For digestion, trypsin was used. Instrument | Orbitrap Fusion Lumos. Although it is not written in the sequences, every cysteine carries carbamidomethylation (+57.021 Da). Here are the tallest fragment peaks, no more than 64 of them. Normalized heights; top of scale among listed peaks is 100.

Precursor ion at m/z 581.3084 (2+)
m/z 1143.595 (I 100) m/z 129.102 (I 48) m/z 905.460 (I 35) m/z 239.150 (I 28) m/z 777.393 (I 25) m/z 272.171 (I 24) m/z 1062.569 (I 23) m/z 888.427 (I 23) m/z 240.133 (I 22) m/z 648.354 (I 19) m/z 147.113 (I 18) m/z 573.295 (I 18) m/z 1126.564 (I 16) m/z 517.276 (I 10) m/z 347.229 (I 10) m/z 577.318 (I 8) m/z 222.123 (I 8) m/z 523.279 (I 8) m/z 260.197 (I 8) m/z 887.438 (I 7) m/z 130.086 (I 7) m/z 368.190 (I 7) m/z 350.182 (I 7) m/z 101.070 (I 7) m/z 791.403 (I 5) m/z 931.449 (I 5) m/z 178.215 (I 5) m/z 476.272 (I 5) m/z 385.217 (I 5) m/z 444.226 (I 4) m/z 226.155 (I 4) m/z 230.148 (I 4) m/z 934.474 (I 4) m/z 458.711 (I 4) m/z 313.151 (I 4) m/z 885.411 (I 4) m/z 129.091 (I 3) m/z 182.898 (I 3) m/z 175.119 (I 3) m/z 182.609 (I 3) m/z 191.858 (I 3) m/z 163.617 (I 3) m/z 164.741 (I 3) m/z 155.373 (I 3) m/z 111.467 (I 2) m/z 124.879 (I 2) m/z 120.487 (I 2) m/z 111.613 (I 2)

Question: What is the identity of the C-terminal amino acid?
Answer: It is lysine (K).

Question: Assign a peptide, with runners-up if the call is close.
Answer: QKQEATESLK (0.99)

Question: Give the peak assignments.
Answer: y1 at 147.113; y2 at 260.197; y3 at 347.229; y4 at 476.272; y5 at 577.318; y6 at 648.354; y7 at 777.393; y8 at 905.460; y9^2 at 517.276; b3 at 385.217; y1-18 at 129.102; y1-17 at 130.086; y8-18 at 887.438; y8-17 at 888.427; y8-18^2 at 444.226; b2-18 at 239.150; b2-17 at 240.133; b3-17 at 368.190; a1 at 101.070

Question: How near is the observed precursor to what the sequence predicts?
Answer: That is an error of -1.3 ppm, since the calculated m/z is 581.3091.

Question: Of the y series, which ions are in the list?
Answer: y1, y2, y3, y4, y5, y6, y7, y8 and y9.

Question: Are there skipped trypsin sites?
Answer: 1 missed, following K2.

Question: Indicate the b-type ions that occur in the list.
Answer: b3.